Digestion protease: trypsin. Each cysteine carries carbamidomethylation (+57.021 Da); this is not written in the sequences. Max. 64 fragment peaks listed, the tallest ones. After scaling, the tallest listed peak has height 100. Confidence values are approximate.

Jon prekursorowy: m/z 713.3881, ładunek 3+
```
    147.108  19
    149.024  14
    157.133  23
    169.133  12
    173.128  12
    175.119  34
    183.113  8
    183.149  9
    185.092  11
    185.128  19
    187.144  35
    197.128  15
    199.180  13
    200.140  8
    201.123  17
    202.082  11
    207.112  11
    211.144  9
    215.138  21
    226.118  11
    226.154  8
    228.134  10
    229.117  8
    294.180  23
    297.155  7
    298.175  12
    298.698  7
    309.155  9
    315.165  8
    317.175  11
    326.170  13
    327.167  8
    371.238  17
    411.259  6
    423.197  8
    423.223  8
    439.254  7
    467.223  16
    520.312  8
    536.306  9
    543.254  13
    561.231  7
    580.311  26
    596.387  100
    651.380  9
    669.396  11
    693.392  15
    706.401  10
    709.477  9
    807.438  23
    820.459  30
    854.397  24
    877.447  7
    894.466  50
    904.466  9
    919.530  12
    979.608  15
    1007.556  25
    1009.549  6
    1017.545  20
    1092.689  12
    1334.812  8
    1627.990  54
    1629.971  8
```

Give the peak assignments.
ion	m/z
y(1)	175.119
y(3)	467.223
y(4)	580.311
y(5)	693.392
y(6)	807.438
y(7)	894.466
y(8)	1007.556
b(2)	215.138
b(6)	669.396
y(7)-NH3	877.447
b(2)-H2O	197.128
b(6)-H2O	651.380
a(2)	187.144
internal-LSN-H2O	297.155
internal-PQT-H2O	309.155
internal-LSN	315.165
internal-PQT	327.167

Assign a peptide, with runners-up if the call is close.
  TIKPQTITTM[+15.9949]LSNLLYER (secure)

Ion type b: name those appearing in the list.
b2 and b6.

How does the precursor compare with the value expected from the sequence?
Calculation gives m/z 713.3890, hence an error of -1.3 ppm.

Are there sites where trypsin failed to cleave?
No site was missed.

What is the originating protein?
Proteasome subunit beta (G4LUJ6), residues 81 to 98.